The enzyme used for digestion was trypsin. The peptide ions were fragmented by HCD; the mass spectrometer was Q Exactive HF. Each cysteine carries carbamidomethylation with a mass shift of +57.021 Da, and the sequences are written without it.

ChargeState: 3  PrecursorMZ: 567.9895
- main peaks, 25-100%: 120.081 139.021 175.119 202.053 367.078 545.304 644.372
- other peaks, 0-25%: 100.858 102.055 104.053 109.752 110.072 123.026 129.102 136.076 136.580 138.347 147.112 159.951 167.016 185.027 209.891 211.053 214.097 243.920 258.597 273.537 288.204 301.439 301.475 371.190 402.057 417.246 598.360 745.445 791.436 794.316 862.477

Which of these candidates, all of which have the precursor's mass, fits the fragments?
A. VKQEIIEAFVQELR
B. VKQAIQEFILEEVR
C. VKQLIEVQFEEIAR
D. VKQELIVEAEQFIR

Option A: VKQEIIEAFVQELR. Number of matched b and y ions: 8 for A, 1 for B, 1 for C and 3 for D.

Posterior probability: 0.99
Labelled peaks: 120.081 (imm. F) | 175.119 (y(1)) | 545.304 (y(4)) | 644.372 (y(5)) | 791.436 (y(6)) | 862.477 (y(7)) | 288.204 (y(2)) | 102.055 (imm. E) | 417.246 (y(3)) | 598.360 (b(5)) | 371.190 (int QEI)